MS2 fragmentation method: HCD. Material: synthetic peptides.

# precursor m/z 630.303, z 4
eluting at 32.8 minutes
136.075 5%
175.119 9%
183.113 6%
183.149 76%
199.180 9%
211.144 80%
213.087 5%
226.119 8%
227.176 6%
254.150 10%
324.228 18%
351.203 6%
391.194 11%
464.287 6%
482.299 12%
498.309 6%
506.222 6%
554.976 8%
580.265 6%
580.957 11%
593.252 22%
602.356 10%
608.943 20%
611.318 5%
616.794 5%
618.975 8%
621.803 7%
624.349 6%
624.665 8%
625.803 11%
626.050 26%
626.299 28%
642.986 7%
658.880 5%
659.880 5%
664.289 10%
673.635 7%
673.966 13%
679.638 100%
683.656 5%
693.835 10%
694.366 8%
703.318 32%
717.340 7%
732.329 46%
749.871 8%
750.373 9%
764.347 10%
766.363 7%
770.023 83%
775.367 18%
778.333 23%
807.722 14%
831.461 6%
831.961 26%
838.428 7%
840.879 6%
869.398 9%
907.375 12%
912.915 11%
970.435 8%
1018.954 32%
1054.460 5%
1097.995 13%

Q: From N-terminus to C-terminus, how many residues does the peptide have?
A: The peptide has 23 residues.

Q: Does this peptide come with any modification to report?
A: No.

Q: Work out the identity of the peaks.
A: {"175.119": "y1", "391.194": "y3", "506.222": "y4", "593.252": "y5", "664.289": "y6", "778.333": "y7", "907.375": "y8", "693.835": "y12²⁺", "775.367": "y13²⁺", "840.879": "y14²⁺", "869.398": "y15²⁺", "912.915": "y16²⁺", "608.943": "y16³⁺", "970.435": "y17²⁺", "1018.954": "y18²⁺", "679.638": "y18³⁺", "703.318": "y19³⁺", "1097.995": "y20²⁺", "732.329": "y20³⁺", "770.023": "y21³⁺", "807.722": "y22³⁺", "211.144": "b2", "324.228": "b3", "482.299": "b5", "838.428": "b9", "749.871": "b14²⁺", "580.957": "b16³⁺", "618.975": "b17³⁺", "766.363": "y13-H2O²⁺", "464.287": "b5-H2O", "183.149": "a2", "625.803": "precursor-H2O⁴⁺", "626.050": "precursor-NH3⁴⁺", "199.180": "int(LI-CO)", "213.087": "int(PD)", "227.176": "int(LI)", "136.075": "immonium Y", "626.299": "precursor-NH3⁴⁺ iso1", "750.373": "b14²⁺ iso1"}

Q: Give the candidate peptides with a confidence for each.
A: PLISAPDSGMYKTHLENASDTDR
Posterior probability: 0.99